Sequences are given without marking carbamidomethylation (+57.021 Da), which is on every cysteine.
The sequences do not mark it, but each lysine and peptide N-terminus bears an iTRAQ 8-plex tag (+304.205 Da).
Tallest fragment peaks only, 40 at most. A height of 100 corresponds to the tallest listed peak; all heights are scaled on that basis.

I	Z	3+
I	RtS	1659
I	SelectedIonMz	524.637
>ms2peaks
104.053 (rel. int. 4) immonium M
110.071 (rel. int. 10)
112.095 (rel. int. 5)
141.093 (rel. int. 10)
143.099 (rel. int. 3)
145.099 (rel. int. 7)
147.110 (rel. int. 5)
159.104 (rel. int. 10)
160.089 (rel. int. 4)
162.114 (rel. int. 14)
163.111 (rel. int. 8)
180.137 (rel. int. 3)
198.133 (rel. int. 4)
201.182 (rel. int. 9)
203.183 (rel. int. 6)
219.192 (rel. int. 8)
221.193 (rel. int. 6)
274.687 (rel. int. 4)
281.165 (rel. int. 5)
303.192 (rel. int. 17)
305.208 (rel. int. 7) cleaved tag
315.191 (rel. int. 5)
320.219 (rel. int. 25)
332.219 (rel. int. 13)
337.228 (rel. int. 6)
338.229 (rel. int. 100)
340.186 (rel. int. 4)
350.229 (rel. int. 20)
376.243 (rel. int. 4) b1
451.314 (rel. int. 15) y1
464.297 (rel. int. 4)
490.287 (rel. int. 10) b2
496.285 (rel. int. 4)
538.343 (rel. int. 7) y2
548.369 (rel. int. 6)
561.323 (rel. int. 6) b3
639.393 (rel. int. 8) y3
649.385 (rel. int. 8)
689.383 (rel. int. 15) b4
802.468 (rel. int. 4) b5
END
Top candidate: ANAQLMTSK
Reliability: 99%
PTMs: only the fixed ones; Elemental formula: C53[13C]14H118N18[15N]2O20S; Theoretical neutral mass: 1570.8962 Da; Share of listed intensity explained: 20%; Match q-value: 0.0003; Protein's organism: Penaeus vannamei; Neutral mass: 1570.889 Da

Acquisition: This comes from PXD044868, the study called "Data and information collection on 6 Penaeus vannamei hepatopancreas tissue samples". Organism of origin: Penaeus vannamei. Experimental condition: material: hepatopancreas; treatment: white spot syndrome virus infection; time: 12 h post infection. The digestion used trypsin. Instrument of acquisition: Q Exactive HF.